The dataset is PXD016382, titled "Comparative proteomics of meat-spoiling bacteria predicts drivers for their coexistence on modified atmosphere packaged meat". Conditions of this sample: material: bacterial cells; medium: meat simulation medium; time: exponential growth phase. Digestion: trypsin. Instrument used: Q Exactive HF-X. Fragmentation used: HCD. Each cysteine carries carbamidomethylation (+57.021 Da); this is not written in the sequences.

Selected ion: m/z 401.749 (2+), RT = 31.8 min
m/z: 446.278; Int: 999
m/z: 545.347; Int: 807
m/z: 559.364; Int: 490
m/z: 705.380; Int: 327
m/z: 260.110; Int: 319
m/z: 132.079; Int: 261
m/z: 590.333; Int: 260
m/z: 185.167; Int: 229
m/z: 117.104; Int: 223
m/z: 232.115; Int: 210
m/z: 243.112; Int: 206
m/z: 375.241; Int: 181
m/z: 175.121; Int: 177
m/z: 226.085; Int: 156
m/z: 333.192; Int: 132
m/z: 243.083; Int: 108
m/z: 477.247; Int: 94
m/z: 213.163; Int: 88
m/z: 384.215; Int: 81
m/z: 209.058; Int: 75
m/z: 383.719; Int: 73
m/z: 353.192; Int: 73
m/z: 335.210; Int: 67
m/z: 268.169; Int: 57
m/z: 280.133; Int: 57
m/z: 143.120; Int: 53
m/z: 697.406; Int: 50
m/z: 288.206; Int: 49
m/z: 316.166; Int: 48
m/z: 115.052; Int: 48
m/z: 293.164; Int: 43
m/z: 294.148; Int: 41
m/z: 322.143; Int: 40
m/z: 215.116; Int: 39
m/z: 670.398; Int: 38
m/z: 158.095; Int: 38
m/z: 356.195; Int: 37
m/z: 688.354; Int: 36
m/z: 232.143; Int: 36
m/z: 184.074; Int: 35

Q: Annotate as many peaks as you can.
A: 175.121 (y1), 232.143 (y2), 477.247 (y5), 590.333 (y6), 213.163 (b2), 158.095 (y1-NH3), 215.116 (y2-NH3), 185.167 (a2)

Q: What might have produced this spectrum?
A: VILSTGGR
Confidence in the match: probable, 95%
Probably mixed in: VCVITGR, charge 2, m/z 402.73; its peaks: 260.110 (b2), 333.192 (y3), 446.278 (y4), 545.347 (y5), 705.380 (y6)